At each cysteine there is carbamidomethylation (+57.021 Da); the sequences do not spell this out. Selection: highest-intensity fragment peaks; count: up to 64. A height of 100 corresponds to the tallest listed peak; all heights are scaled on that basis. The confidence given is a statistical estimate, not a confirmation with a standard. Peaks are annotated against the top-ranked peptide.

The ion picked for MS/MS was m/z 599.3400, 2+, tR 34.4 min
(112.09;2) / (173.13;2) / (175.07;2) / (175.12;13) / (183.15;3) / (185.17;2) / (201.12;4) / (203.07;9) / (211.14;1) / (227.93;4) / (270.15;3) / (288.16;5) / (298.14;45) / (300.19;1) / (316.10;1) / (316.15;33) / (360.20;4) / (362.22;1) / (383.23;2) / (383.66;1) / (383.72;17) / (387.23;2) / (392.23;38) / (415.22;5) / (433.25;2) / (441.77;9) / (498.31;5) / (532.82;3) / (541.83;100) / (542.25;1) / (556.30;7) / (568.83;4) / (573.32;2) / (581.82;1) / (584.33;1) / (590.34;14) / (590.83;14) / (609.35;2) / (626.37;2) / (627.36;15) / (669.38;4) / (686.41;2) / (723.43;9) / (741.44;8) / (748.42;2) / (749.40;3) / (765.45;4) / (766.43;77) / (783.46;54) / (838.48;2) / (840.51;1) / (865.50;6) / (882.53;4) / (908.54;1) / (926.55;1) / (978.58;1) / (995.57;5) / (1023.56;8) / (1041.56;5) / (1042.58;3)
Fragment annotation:
y1	175.12
y3	360.20
y5	573.32
y6	686.41
y7	783.46
y7^2	392.23
y8	882.53
y8^2	441.77
y9^2	498.31
y10^2	541.83
b2	203.07
b3	316.15
b4	415.22
b8	838.48
b10	1023.56
y5-NH3	556.30
y6-NH3	669.38
y7-NH3	766.43
y7-NH3^2	383.72
y8-NH3	865.50
y8-NH3^2	433.25
y9-NH3	978.58
y10-H2O^2	532.82
b3-H2O	298.14
a2	175.07
a3	288.16
a4	387.23
a10	995.57
precursor-H2O^2	590.34
precursor-NH3^2	590.83
internal SL-CO	173.13
internal PI-CO	183.15
internal SL	201.12
internal PI	211.14
internal SLV	300.19
internal PIGRGQ	609.35
imm. R-NH3	112.09
Best match: DSLVPIGRGQR (confidence 99%)
Modifications: none | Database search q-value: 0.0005 | Observed mass: 1196.665 Da | Peptide ends: one end was not made by the enzyme

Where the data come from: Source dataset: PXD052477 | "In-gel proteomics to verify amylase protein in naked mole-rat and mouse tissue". Species listed for the study: Mus musculus and Heterocephalus glaber. Tissue homogenized in RIPA, SDS-PAGE, gel bands (22-65 kDa) excised, reduced, alkylated, trypsin digested, StageTip cleanup; nanoLC C18 on Orbitrap Exploris 480 with FAIMS (-40/-60 V), DDA top 12. The sample: extract: in-gel tryptic digest. The protein sample was treated with trypsin for digestion. Instrument = Orbitrap Exploris 480; fragmentation = HCD.